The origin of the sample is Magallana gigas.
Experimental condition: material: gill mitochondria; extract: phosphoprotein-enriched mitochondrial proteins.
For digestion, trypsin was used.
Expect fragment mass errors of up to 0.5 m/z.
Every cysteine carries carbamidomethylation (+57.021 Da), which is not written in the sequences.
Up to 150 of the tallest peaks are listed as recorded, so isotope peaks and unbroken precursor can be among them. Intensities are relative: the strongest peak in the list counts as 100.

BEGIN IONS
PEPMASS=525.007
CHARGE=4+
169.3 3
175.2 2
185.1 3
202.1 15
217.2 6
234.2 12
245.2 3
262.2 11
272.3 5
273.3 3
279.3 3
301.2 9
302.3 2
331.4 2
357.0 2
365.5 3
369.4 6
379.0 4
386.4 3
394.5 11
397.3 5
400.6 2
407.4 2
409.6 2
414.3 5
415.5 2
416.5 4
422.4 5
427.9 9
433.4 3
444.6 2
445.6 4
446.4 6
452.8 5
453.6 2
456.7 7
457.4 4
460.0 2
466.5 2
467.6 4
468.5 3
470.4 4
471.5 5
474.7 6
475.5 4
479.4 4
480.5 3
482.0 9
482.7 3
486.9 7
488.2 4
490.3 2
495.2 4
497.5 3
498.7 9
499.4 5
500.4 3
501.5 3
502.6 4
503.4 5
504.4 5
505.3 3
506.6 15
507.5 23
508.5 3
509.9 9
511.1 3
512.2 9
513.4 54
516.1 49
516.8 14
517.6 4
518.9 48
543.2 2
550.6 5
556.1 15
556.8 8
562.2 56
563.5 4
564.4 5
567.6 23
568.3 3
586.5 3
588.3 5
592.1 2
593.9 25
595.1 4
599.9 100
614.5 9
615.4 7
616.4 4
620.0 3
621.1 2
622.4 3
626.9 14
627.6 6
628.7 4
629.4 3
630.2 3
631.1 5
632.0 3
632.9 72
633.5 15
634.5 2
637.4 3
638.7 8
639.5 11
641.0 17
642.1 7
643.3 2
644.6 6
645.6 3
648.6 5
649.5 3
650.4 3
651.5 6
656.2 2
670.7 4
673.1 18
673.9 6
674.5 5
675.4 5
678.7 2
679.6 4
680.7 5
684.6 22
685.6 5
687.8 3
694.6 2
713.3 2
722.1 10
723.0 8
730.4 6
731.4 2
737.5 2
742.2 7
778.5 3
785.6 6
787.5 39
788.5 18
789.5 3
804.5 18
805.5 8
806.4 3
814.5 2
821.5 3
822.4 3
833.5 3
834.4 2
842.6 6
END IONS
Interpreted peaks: y9²⁺ at 509.9 | y10²⁺ at 567.6 | y11²⁺ at 641.0 | y11³⁺ at 427.9 | y12²⁺ at 684.6 | y15³⁺ at 562.2 | y16³⁺ at 599.9 | y17³⁺ at 632.9 | b2 at 202.1 | b3 at 301.2 | b7 at 730.4 | b7 iso1 at 731.4
Proposed sequence: SNVINSDSFDNPVGHKNPR
P(correct): 0.99
Chemical formula: C88H137N29O31 | Monoisotopic mass: 2096.0035 Da | Explained intensity: 27% | Backbone bonds with an ion: 7 of 18 | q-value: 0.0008 | Precursor neutral mass: 2095.999 Da | Residues the ladder does not order: S1-N2, N5-D7, N11-R19